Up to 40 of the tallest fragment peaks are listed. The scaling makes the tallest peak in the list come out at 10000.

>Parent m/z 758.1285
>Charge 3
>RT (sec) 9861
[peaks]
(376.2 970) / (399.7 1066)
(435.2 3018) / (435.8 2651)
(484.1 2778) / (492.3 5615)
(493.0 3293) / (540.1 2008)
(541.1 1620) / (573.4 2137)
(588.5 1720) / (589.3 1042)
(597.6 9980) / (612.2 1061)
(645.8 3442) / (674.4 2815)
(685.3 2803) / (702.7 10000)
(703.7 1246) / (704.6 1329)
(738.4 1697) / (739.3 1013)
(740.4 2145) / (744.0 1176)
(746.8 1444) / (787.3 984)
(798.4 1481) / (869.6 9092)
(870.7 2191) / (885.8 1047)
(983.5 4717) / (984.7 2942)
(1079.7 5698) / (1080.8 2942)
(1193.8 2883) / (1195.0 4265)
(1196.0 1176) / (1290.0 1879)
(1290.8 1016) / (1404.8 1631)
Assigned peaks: 573.4 y5; 674.4 y6 +T; 983.5 y9 +PVL; 492.3 y9 2+; 1193.8 y11 +PL; 597.6 y11 2+; 702.7 y13 2+ +PL; 738.4 y14 2+ +A; 798.4 b5; 399.7 b5 2+; 869.6 b6 +A; 1079.7 b8 +PL; 1290.0 b10 +PL; 645.8 b10 2+; 588.5 y11-H2O 2+; 484.1 b7 2+ or y9-NH3 2+; 685.3 b4 or b11-H2O 2+; 870.7 b6 13C; 984.7 y9 13C; 1080.8 b8 13C; 1290.8 b10 13C
ID: (tmt)-VVEQIAPLPLPVLTPAMVR
How sure: fairly high, 90%
Lower-ranked matches: none close
Elemental formula: C103[13C]4H183N24[15N]O26S; Error: +2.0 ppm; Share of listed intensity explained: 70%; Cleavages seen: 6 of 18; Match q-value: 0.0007; Source protein: Transport protein particle (TRAPP) component (PAPYR_4871, A0ABQ8UJB8); Organism: Paratrimastix pyriformis; Order not fixed by the main ion series: V1-I5, P7-L8, P9-L10, P11-L13, P15-R19

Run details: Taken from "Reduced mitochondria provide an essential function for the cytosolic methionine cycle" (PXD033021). Organism(s): Paratrimastix pyriformis. The sample: material: cells; tmt channels: differential centrifugation subcellular fractions (LOPIT). The digesting enzyme was trypsin. These are CID spectra acquired on Orbitrap Fusion. Fragment masses are of low resolution, good to about 0.5 m/z.